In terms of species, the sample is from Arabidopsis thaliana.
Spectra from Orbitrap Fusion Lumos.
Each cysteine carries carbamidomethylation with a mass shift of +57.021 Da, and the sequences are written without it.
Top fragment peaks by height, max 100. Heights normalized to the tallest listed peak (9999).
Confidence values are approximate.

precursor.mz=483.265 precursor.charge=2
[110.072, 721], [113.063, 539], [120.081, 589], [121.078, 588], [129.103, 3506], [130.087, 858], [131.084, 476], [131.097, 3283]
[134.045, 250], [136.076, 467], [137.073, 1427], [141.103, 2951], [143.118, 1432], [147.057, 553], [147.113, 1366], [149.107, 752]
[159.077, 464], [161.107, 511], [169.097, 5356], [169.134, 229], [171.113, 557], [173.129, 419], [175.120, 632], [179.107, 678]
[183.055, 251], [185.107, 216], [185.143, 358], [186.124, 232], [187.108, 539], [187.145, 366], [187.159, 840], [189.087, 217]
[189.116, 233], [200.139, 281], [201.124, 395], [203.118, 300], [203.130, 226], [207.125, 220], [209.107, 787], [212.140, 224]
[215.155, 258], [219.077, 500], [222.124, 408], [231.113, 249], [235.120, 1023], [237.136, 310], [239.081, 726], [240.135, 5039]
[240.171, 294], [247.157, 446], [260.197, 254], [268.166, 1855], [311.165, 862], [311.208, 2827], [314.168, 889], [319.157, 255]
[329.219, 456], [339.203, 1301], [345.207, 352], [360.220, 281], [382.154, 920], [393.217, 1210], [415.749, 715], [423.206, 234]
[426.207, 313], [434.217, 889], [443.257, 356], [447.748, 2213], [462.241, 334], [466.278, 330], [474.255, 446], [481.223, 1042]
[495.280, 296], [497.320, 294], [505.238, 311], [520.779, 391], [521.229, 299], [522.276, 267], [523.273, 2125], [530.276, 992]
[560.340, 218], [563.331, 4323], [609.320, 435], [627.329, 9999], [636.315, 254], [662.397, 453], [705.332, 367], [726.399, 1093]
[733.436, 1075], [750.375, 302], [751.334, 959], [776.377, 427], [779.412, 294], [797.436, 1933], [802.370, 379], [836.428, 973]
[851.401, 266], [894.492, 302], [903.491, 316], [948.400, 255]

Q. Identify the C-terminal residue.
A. It is lysine (K).

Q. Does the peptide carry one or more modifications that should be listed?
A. Yes, this peptide has oxidation on M7.

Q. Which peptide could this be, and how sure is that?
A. APAVPHM(ox)VK (very high)

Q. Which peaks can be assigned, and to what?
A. 627.329 -> y5 | 169.097 -> b2 | 240.135 -> b3 | 563.331 -> y5-CH4SO | 129.103 -> y1-H2O | 141.103 -> a2 | 311.208 -> a4 | 447.748 -> y8 2+ | 797.436 -> y7 | 268.166 -> int. PAV | 143.118 -> int. AV-CO | 147.113 -> y1 | 339.203 -> b4 | 393.217 -> y3 | 726.399 -> y6 | 733.436 -> y7-CH4SO | 481.223 -> int. VPHM(ox) | 235.120 -> int. PH | 530.276 -> y4 | 382.154 -> int. PHM(ox) | 314.168 -> y5 2+ | 130.087 -> y1-NH3 | 110.072 -> imm H | 415.749 -> y8-CH4SO 2+ | 171.113 -> int. AV | 329.219 -> y3-CH4SO | 662.397 -> y6-CH4SO | 222.124 -> b3-H2O | 466.278 -> y4-CH4SO | 894.492 -> y8 | 212.140 -> a3 | 207.125 -> int. PH-CO

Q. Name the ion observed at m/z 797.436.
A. Peak at m/z 797.436, assigned y7: the last 7 residues (AVPHMVK), charge 1+.

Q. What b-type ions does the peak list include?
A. b2, b3 and b4.